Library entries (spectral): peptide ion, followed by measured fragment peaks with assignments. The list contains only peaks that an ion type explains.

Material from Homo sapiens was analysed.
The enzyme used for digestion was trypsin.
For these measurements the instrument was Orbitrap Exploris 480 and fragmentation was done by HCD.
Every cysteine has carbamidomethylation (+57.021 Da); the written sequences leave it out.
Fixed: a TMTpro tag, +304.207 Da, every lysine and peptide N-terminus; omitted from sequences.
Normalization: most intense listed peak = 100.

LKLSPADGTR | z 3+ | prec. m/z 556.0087
(112.087) 4 Imm-R-NH3
(158.092) 9 y1-NH3+
(175.118) 29 y1+
(305.214) 10 cleaved tag
(333.187) 100 y3+
(418.298) 11 b1+
(425.803) 6 b2++
(482.345) 7 b3++
(525.860) 14 b4++
(616.303) 13 y6+
(624.862) 5 y9++
(667.419) 16 b7++
(703.336) 12 y7+
(816.419) 12 y8+
Conf.: firm

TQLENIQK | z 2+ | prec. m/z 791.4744
(305.214) 92 cleaved tag
(406.261) 24 b1+
(451.319) 100 y1+
(534.321) 37 b2+
(562.350) 19 y2-NH3+
(579.377) 54 y2+
(647.403) 33 b3+
(692.462) 25 y3+
(776.447) 58 b4+
(782.963) 23 precursor-NH3++
(806.500) 37 y4+
(890.490) 87 b5+
(935.546) 29 y5+
(1003.571) 42 b6+
(1131.631) 29 b7+
(1176.684) 17 y7+
Conf.: firm